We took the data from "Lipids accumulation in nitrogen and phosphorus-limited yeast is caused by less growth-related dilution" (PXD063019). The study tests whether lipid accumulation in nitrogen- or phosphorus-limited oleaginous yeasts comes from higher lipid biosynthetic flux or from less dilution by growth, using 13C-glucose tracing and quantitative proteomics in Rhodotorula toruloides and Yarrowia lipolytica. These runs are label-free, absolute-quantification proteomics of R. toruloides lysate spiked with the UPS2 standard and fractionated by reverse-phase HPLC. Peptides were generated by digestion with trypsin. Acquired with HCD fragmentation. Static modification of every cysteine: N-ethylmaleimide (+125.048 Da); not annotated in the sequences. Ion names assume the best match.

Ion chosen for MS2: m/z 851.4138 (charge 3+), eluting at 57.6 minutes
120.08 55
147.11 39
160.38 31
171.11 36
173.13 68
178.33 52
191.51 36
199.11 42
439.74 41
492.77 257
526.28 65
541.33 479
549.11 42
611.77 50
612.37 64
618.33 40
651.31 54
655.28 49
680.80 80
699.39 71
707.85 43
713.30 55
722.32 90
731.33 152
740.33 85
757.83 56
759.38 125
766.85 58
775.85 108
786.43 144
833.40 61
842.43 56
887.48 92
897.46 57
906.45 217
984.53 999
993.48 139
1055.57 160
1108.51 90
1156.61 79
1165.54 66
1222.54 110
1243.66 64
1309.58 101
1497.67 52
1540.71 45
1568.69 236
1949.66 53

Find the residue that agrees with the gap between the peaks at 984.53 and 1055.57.
Observed 71.04, residue mass 71.04, matched to alanine (A).

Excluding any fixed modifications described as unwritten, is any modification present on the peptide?
Yes. Present: deamidation on N10.

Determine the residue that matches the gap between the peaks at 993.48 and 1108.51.
The distance between the peaks is 115.03, which fits the residue mass of asparagine (N) with deamidation, 115.03.

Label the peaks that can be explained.
147.11 (y1) | 541.33 (y5) | 612.37 (y6) | 699.39 (y7) | 786.43 (y8) | 887.48 (y9) | 984.53 (y10) | 492.77 (y10^2) | 1055.57 (y11) | 1156.61 (y12) | 1243.66 (y13) | 759.38 (b7) | 906.45 (b8) | 993.48 (b9) | 1108.51 (b10) | 1165.54 (b11) | 1222.54 (b12) | 611.77 (b12^2) | 1309.58 (b13) | 655.28 (b13^2) | 1497.67 (b15) | 1568.69 (b16) | 833.40 (b17^2) | 740.33 (b15-18^2) | 775.85 (b16-18^2) | 1540.71 (a16) | 171.11 (int. PT-28) | 199.11 (int. PT) | 120.08 (imm. F)

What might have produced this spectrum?
RPSLSSMFSN[+0.9840]GGSSTAPTSSAPPSIK
Est. probability: 98%